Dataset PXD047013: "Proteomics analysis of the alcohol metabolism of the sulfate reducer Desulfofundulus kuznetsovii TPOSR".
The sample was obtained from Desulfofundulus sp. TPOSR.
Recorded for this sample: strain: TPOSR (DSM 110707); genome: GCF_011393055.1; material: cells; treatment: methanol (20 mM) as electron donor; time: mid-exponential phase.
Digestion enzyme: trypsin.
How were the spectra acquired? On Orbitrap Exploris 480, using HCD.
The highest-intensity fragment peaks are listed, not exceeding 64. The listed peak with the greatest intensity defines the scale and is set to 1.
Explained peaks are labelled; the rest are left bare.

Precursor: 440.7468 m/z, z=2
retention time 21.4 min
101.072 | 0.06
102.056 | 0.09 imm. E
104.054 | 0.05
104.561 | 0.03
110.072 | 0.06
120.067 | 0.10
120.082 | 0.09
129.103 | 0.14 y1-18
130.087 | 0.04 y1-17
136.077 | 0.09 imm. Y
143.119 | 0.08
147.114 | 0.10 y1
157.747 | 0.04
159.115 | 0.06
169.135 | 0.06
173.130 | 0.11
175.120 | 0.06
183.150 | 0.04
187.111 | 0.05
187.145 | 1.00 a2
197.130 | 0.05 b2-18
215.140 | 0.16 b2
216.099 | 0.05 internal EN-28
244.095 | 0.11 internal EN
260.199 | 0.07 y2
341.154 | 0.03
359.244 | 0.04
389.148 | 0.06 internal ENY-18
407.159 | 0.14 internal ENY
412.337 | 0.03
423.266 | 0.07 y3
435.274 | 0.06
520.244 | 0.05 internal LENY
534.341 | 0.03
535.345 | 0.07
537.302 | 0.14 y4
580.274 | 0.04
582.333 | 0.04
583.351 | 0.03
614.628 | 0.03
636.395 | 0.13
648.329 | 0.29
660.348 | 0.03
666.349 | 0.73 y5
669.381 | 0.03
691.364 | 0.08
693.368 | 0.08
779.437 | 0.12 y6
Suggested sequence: TLENYLK
Assignment confidence: 99%
Elemental formula: C40H65N9O13 | Intensity explained: 62% | Bond coverage: 6 of 6 | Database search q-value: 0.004 | From protein: Trigger factor (tig, A0A1M6IYP4) | Protein positions: 329-335 | Observed mass: 879.479 Da